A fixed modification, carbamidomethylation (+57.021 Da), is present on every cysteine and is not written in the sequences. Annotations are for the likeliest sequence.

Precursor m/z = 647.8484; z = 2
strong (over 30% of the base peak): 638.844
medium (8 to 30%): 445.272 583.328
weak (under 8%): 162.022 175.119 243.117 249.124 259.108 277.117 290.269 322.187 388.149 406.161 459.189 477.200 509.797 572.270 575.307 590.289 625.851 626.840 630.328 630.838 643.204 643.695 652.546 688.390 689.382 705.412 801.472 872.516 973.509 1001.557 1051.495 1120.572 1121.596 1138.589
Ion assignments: 175.119 [y1], 249.124 [a2], 259.108 [b2-H2O], 277.117 [b2], 322.187 [y2], 388.149 [b3-H2O], 406.161 [b3], 445.272 [y7^2+], 459.189 [b4-H2O], 477.200 [b4], 509.797 [y8^2+], 572.270 [b5-H2O], 575.307 [y4-NH3], 583.328 [y9^2+], 590.289 [b5], 638.844 [parent-H2O^2+], 688.390 [y5-NH3], 705.412 [y5], 801.472 [y6-NH3], 872.516 [y7-NH3], 973.509 [b8], 1001.557 [y8-NH3], 1120.572 [b9]
Possible peptides:
1) EFEAILNRFR [near certain]
Modified residues: none
Elemental formula: C59H91N17O16
Theoretical neutral mass: 1293.6830 Da
Share of listed intensity explained: 90%
Neutral mass: 1293.682 Da

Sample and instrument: Experimental condition: run type: standard. Fragmentation: HCD. Material: synthetic peptides.